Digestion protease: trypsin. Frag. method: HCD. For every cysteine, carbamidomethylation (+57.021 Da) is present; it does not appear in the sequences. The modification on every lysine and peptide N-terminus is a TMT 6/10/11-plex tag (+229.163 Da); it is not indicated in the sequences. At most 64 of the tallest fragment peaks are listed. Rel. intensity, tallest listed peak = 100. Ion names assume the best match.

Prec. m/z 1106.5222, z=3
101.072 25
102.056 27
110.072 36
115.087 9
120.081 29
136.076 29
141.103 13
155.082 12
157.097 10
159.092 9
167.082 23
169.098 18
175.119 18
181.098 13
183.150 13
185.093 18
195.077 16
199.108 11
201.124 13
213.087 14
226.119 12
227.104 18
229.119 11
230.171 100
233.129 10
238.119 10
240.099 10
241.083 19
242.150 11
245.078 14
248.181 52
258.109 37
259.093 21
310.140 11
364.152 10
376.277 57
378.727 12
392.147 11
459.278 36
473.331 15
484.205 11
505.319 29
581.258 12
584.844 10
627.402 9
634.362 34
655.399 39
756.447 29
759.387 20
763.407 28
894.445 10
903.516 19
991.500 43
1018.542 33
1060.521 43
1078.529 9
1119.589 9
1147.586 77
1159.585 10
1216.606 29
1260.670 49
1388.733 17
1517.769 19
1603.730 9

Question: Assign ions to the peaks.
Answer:
| m/z | ion |
|---|---|
| 376.277 | y1+ +K |
| 505.319 | y2+ +E |
| 634.362 | y3+ +E |
| 763.407 | y4+ +E |
| 894.445 | y5+ +M |
| 991.500 | y6+ +P |
| 459.278 | b2+ +TQ |
| 655.399 | b4+ +PV |
| 756.447 | b5+ +T |
| 903.516 | b6+ +F |
| 1018.542 | b7+ +D |
| 1147.586 | b8+ +E |
| 1260.670 | b9+ +I |
| 1388.733 | b10+ +Q |
| 1517.769 | b11+ +E |
| 1060.521 | y7-H3PO4+ |
| 1159.585 | y8-H3PO4+ |
| 1216.606 | y9-H3PO4+ |
| 1603.730 | y12-H3PO4+ |
| 627.402 | a4+ |
| 1119.589 | a8+ |
| 157.097 | internal-GV |
| 201.124 | internal-VT |
| 226.119 | internal-QP |
| 229.119 | internal-EV |
| 240.099 | internal-QE-H2O |
| 241.083 | internal-EE-H2O |
| 242.150 | internal-IQ |
| 245.078 | internal-DE |
| 258.109 | internal-QE |
| 259.093 | internal-EE |
| 364.152 | internal-TFD |
| 392.147 | internal-FDE |
| 101.072 | imm. Q |
| 102.056 | imm. E |
| 120.081 | imm. F |
| 230.171 | cleaved tag |

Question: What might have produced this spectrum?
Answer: TQPVTFDEIQEVEEEGVS[Phospho]PMEEEK
Probability correct: 0.99

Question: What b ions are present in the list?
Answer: b2, b4, b5, b6, b7, b8, b9, b10 and b11.

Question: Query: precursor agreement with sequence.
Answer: Expected m/z 1106.5190; deviation +2.9 ppm.